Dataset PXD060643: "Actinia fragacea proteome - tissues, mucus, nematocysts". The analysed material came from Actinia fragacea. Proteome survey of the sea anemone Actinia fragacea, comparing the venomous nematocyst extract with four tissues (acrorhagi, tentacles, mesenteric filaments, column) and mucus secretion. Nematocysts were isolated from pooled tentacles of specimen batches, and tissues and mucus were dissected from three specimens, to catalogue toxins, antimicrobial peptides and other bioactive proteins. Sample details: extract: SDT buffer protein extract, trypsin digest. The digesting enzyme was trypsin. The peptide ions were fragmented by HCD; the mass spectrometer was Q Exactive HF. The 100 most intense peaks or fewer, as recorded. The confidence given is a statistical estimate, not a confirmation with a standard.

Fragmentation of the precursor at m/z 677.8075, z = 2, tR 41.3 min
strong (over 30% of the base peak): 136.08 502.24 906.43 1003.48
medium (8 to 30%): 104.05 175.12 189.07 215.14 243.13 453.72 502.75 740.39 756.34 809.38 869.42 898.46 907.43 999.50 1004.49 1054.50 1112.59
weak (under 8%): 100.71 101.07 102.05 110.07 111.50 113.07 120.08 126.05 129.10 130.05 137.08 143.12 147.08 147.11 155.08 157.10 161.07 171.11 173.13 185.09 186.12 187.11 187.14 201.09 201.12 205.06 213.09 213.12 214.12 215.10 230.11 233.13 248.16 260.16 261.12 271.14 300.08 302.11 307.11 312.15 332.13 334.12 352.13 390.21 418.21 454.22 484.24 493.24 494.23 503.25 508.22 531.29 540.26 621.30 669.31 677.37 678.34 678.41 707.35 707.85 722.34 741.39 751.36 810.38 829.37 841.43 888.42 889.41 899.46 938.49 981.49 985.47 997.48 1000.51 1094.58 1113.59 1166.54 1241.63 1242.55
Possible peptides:
1) GMYPPSTIMSDR, 99%
Mods: none | Molecular formula: C57H91N15O19S2 | Theoretical neutral mass: 1353.6057 Da | Precursor error: -3.9 ppm | Intensity explained: 61% | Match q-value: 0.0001 | Protein match: Counting factor 60-like (LOC116299823, A0A6P8I8L1) | Position in protein: 175-186 | Observed mass: 1353.600 Da | Order not shown by the fragments: G1-M2, M9-D11
Annotated peaks: y_9++ = 502.24, immonium Y = 136.08, y_8+ = 906.43, y_9+ = 1003.48, y_9++ iso1 = 502.75, y_8++ = 453.72, y_9+ iso1 = 1004.49, y_8+ iso1 = 907.43, y_7+ = 809.38, internal TI = 215.14, immonium M = 104.05, b_2+ = 189.07, y_1+ = 175.12, a_2+ = 161.07, internal YP-CO = 233.13, y_4+ = 508.22, y_6+ = 722.34, y_8++ iso1 = 454.22, internal PS = 185.09, y_5+ = 621.30, b_3+ = 352.13, y_10+ = 1166.54, immonium Y iso1 = 137.08, internal YP = 261.12, y_7+ iso1 = 810.38, y_9-H2O++ = 493.24, internal PS-CO = 157.10, y_9-H2O+ = 985.47, y_8-NH3+ = 889.41, y_9++ iso2 = 503.25, b_3-H2O+ = 334.12, y_8-H2O+ = 888.42, internal TI-CO = 187.14